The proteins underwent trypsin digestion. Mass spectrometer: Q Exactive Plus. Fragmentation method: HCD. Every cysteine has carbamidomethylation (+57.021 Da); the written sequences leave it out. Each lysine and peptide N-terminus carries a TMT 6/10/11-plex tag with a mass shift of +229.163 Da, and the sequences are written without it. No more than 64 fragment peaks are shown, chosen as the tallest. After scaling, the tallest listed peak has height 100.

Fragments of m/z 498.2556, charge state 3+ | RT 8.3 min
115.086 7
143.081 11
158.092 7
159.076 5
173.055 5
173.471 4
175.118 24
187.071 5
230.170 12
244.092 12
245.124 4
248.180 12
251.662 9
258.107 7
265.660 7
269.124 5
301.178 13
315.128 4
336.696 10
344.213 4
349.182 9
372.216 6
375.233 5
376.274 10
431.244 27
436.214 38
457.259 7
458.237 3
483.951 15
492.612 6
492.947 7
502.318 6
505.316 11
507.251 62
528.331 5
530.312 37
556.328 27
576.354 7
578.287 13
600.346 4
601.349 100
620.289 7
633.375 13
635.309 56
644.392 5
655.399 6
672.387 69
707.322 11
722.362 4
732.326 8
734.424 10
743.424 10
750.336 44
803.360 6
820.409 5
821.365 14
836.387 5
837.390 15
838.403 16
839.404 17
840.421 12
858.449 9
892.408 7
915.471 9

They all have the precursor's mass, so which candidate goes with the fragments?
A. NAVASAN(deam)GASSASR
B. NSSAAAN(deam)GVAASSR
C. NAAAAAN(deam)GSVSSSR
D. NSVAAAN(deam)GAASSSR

Choose D, NSVAAAN(deam)GAASSSR. Matched b and y ions: 11 for A, 4 for B, 4 for C and 17 for D.

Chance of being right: 99%
Assignments:
115.086	AA-CO internal
143.081	AA internal
158.092	y1-NH3
159.076	AS internal
173.055	N(deam)G internal
175.118	y1
187.071	AN(deam) internal
230.170	whole tag
244.092	AN(deam)G internal
245.124	y2-NH3
258.107	AAN(deam) internal
315.128	AAN(deam)G internal
344.213	b1
349.182	y3
431.244	b2
436.214	y4
502.318	a3
507.251	y5
530.312	b3
578.287	y6
601.349	b4
635.309	y7
644.392	a5
672.387	b5
732.326	y8-H2O
743.424	b6
750.336	y8
803.360	y9-H2O
821.365	y9
858.449	b7
892.408	y10
915.471	b8